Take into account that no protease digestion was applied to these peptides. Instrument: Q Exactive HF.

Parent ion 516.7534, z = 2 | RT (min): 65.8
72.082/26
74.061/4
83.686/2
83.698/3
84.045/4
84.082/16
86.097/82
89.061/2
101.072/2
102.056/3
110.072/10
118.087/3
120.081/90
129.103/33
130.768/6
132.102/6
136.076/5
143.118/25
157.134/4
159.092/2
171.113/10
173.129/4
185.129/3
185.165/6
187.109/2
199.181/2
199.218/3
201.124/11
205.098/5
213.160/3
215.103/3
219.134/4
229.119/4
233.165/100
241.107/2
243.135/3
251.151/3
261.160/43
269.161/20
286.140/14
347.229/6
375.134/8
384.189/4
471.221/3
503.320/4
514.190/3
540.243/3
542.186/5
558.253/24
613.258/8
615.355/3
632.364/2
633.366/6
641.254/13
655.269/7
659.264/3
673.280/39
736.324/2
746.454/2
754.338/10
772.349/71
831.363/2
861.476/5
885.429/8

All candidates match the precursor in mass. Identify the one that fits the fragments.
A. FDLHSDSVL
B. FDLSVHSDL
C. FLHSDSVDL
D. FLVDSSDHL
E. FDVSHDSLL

The answer is D, FLVDSSDHL. Number of matched b and y ions: 2 for A, 3 for B, 4 for C, 9 for D and 2 for E.

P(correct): 99%
Peak identities:
ion	m/z
imm(V)	72.08
imm(L/I)	86.10
imm(H)	110.07
imm(F)	120.08
y1	132.10
LV-CO internal	185.17
VD-CO internal	187.11
LV internal	213.16
VD internal	215.10
a2	233.17
y2-H2O	251.15
b2	261.16
y2	269.16
y3	384.19
y4	471.22
y5-H2O	540.24
y5	558.25
y6-H2O	655.27
y6	673.28
y7-H2O	754.34
y7	772.35
y8	885.43
Likely also present: GLDIEGVKTV, 2+, precursor 515.79. Ions: y1 118.09, b2 171.11, y2 219.13, b3 286.14, y3 347.23, y5 503.32, y6 632.36